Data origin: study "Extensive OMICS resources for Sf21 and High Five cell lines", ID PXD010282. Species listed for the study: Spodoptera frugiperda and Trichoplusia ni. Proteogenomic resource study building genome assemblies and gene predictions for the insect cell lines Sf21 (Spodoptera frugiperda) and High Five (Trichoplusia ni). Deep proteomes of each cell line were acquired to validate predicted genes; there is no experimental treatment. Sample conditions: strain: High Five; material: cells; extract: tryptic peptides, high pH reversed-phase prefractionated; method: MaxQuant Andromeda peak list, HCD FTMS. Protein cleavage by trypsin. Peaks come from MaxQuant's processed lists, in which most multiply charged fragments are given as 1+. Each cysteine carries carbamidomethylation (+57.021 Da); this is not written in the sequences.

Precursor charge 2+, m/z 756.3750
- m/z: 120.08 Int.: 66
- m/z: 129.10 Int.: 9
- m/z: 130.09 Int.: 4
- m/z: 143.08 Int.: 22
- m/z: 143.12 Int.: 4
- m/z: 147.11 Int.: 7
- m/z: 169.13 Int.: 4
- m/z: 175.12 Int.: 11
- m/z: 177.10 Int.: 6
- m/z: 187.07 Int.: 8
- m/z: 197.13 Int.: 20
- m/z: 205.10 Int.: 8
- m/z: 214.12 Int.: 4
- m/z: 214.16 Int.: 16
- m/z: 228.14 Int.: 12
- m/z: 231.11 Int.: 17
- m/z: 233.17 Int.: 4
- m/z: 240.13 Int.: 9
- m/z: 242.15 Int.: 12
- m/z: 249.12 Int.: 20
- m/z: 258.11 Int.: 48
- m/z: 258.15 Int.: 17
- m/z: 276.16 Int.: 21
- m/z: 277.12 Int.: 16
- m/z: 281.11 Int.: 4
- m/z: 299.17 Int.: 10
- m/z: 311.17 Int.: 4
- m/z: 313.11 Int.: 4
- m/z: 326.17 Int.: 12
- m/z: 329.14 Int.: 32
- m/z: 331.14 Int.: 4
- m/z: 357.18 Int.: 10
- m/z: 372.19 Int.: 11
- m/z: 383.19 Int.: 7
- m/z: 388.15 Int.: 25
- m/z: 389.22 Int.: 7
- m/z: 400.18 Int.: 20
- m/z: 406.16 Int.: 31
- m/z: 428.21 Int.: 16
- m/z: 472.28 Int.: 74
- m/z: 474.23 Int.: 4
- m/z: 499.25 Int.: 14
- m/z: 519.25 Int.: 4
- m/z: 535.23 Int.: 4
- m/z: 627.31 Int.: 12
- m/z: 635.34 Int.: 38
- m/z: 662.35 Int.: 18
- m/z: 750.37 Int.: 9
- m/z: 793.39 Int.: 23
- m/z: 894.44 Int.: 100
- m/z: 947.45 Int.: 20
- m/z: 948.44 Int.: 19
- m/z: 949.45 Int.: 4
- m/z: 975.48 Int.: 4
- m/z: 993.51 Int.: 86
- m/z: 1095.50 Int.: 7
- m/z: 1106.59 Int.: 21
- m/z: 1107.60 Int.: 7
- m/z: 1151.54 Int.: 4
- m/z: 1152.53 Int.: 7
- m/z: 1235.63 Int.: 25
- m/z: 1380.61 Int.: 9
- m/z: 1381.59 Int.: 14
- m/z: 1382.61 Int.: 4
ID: EFEIVTMTTLGDR
P(correct): 0.99
Chemical formula: C65H106N16O23S; Intensity explained: 41%; Bonds covered: 7 of 12; Protein: hydroxymethylbilane synthase (LOC113505143, A0A7E5WRT1); Measured neutral mass: 1510.735 Da; Order not shown by the fragments: E1-F2, T8-D12
Interpreted peaks:
- 120.08: imm(F)
- 175.12: y1
- 249.12: a2
- 277.12: b2
- 388.15: b3-H2O
- 406.16: b3
- 519.25: b4
- 662.35: y6
- 793.39: y7
- 894.44: y8
- 993.51: y9
- 1106.59: y10
- 1235.63: y11